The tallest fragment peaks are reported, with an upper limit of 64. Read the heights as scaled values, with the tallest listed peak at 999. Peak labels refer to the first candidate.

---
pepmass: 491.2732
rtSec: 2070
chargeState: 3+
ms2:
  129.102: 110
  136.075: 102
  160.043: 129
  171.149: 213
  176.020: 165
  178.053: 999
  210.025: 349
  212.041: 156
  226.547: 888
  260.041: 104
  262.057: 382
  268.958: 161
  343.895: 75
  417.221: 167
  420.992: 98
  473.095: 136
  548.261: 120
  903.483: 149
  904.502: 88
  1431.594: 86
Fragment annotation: {"y5": 417.22, "y6": 548.26, "y9": 903.48, "a2": 171.15}
Ranked matches:
  VVNQKIIEMGGAGR, probability 60%
  other, probability 40%
Observed mass: 1470.798 Da

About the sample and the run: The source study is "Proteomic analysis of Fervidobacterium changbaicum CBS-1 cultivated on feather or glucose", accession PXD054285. Sample source (organism): Fervidobacterium changbaicum. Sample conditions: strain: CBS-1; genome: CP026721. Digestion was done with trypsin. Acquired on Orbitrap Exploris 480.